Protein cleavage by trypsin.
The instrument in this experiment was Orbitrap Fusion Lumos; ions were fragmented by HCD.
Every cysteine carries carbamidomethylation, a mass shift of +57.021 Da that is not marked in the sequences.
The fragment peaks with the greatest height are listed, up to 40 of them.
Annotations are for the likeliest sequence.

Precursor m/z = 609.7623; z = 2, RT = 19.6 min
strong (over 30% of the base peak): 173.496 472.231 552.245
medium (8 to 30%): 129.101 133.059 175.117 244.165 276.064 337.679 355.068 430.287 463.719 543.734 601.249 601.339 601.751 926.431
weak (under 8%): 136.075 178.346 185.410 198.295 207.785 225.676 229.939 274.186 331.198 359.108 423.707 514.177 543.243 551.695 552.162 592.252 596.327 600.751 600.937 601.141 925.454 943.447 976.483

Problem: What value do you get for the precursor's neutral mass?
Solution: 1217.510 Da = 2 × (m/z − 1.00728).

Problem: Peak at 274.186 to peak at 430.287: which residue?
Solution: Taking the difference yields 156.101, in agreement with arginine (R), residue mass 156.101.

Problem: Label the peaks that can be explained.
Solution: 175.117 -> y1+, 274.186 -> y2+, 430.287 -> y3+, 337.679 -> y5++, 423.707 -> y7++, 943.447 -> y8+, 472.231 -> y8++, 552.245 -> y9++, 276.064 -> b2+, 925.454 -> y8-H2O+, 926.431 -> y8-NH3+, 463.719 -> y8-NH3++, 543.243 -> y9-H2O++, 543.734 -> y9-NH3++, 600.751 -> p-H2O++, 601.249 -> p-NH3++, 514.177 -> int PGDED, 601.751 -> p-NH3++ isotope

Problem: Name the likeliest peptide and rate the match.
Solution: DCPGDEDRVR, 0.99

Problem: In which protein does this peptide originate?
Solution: Coiled-coil domain-containing protein 22 (Ccdc22, Q9JIG7), residues 221 to 230.